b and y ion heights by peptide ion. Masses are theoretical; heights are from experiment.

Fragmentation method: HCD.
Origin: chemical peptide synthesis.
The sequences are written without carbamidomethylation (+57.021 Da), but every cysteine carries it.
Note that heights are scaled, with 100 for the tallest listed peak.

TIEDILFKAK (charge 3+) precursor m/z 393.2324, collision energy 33
147.1128 21 y1
215.1390 45 b2
218.1499 50 y2
303.7023 3 y5^2
344.1816 3 b3
346.2449 47 y3
360.2444 3 y6^2
417.7578 2 y7^2
459.2086 15 b4
482.2791 3 y8^2
493.3133 100 y4
606.3973 75 y5
719.4814 18 y6
834.5084 16 y7
963.5510 8 y8

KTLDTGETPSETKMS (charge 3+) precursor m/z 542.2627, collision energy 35
106.0499 7 y1
230.1499 26 b2
237.0903 9 y2
343.2340 5 b3
365.1853 14 y3
373.1900 1 b7^2
390.1838 100 y7^2
423.7138 5 b8^2
440.7077 9 y8^2
458.2609 13 b4
466.2330 17 y4
559.3086 5 b5
595.2756 11 y5
616.3301 19 b6
682.3076 32 y6
745.3727 54 b7
779.3604 39 y7
846.4203 23 b8
880.4081 2 y8

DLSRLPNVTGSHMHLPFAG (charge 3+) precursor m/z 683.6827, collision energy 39
147.0764 26 y2
229.1183 32 b2
293.1714 3 b5^2
294.1448 15 y3
341.6978 8 b6^2
391.1976 38 y4
398.7192 9 b7^2
448.2534 10 b8^2
455.2236 7 y8^2
472.2514 27 b4
498.7773 7 b9^2
504.2816 7 y5
570.8040 4 b11^2
585.3355 36 b5
639.3335 93 b12^2
704.8537 57 b13^2
773.3832 100 b14^2
796.4312 90 b7
829.9252 24 b15^2
895.4996 21 b8
910.9648 22 y17^2
996.5472 10 b9
1053.5687 12 b10
1140.6007 47 b11
1277.6597 12 b12
1408.7002 16 b13